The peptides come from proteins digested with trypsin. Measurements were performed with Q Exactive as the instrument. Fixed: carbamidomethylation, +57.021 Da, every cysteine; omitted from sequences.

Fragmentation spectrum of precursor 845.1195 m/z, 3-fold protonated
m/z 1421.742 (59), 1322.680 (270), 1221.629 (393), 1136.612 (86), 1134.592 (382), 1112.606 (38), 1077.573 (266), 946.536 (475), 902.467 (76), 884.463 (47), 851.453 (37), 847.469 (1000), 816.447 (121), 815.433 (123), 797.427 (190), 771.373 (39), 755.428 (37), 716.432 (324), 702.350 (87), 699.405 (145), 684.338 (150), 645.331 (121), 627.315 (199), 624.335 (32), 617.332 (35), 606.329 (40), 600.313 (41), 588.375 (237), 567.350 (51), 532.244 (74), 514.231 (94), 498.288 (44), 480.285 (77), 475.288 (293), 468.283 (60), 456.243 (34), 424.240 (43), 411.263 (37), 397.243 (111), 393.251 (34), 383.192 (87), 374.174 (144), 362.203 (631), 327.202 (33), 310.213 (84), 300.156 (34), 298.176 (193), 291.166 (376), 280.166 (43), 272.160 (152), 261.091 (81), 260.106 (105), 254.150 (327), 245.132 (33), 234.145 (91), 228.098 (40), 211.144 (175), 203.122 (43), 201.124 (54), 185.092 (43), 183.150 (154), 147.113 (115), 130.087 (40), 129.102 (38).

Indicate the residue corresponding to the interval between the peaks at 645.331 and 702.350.
Peak-to-peak difference 57.019; matches glycine (G), residue mass 57.021.

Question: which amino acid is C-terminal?
K, lysine.

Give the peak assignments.
147.113 (y1 +K); 234.145 (y2 +S); 291.166 (y3 +G); 362.203 (y4 +A); 475.288 (y5 +L); 588.375 (y6 +L); 716.432 (y7 +Q); 847.469 (y8 +M); 424.240 (y8++); 946.536 (y9 +V); 1077.573 (y10 +M); 1134.592 (y11 +G); 1221.629 (y12 +S); 1322.680 (y13 +T); 1421.742 (y14 +V); 816.447 (y16++ +PI); 272.160 (b3 +GTL); 532.244 (b5 +ME); 645.331 (b6 +L); 702.350 (b7 +G); 815.433 (b8 +I); 902.467 (b9 +S); 1112.606 (b11 +PI); 129.102 (y1-H2O); 130.087 (y1-NH3); 699.405 (y7-NH3); 851.453 (y17-NH3++); 254.150 (b3-H2O); 514.231 (b5-H2O); 627.315 (b6-H2O); 684.338 (b7-H2O); 797.427 (b8-H2O); 884.463 (b9-H2O); 617.332 (a6); 183.150 (internal PI-CO); 185.092 (internal SP); 201.124 (internal IS); 211.144 (internal PI); 245.132 (internal LM); 260.106 (internal MQ); 261.091 (internal ME); 280.166 (internal ISP-H2O); 298.176 (internal ISP); 300.156 (internal ELG); 310.213 (internal PIV); 374.174 (internal LME); 397.243 (internal SPIV); 411.263 (internal ISPI)

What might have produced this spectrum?
#1 GTLMELGISPIVTSGMVMQLLAGSK [confident]

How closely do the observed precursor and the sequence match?
We calculate m/z 845.1195, so the error is +0.1 ppm.